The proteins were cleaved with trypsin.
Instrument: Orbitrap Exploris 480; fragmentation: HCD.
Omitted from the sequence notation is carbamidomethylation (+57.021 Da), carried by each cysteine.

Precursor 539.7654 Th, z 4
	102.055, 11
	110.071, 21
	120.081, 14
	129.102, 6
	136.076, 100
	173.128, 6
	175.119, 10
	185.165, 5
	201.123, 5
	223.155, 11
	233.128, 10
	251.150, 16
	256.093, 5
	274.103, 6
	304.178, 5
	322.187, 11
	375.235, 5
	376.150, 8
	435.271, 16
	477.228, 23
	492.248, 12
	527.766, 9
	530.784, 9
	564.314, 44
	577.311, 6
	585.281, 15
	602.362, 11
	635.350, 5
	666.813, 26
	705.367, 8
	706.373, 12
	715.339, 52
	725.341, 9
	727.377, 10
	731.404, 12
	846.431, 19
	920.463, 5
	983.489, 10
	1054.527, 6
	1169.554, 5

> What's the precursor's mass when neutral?
2155.032 Da, found by subtracting 1.00728 from the m/z and multiplying the difference by 4.

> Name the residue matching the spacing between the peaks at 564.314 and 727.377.
The gap amounts to 163.063; the matching residue is tyrosine (Y) at residue mass 163.063.

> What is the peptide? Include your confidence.
1) HIAIEYPYDAHDEGGLSLR	99%

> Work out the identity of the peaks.
y1 175.119
y3 375.235
y6 602.362
y7 731.404
y8 846.431
y9 983.489
y9^2 492.248
y10 1054.527
y10^2 527.766
y11 1169.554
y11^2 585.281
y12^2 666.813
y13^2 715.339
y13^3 477.228
b2 251.150
b3 322.187
b4 435.271
b5 564.314
b6 727.377
b3-H2O 304.178
a2 223.155
int. LS-CO 173.128
int. LS 201.123
int. PYD 376.150
imm(E) 102.055
imm(H) 110.071
imm(Y) 136.076

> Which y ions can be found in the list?
y1, y3, y6, y7, y8, y9, y10, y11, y12 and y13.

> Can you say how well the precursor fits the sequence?
The m/z calculates to 539.7656, so the error is -0.4 ppm.

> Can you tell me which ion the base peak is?
Peak m/z 136.076 -> imm(Y): the immonium ion of tyrosine.

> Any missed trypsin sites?
No.